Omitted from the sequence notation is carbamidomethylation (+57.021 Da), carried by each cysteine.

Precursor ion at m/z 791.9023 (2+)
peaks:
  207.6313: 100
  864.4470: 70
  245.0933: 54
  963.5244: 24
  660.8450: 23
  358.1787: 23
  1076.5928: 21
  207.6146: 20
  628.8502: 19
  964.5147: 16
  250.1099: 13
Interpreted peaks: {"864.4470": "y7", "963.5244": "y8 +V", "1076.5928": "y9 +L", "660.8450": "y11 2+ +PM[+15.9949]", "628.8502": "y11-CH4SO 2+", "245.0933": "b2-H2O", "358.1787": "internal-PM[+15.9949]L"}
Possible peptides:
- DFPM[+15.9949]LVDLYLQGR - fairly confident, 90%
PTMs: oxidation on M4
Elemental formula: C72H111N17O21S
Calculated monoisotopic mass: 1581.7861 Da
Bonds covered: 4 of 12
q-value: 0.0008
Stretches of unproven order: D1-F2, P3-M4, D7-R13

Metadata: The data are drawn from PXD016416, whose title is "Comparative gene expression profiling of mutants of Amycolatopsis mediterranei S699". The sample comes from Amycolatopsis mediterranei S699. Conditions of this sample: material: cells. Enzymatic digestion was performed using trypsin. Acquisition was done on Q Exactive.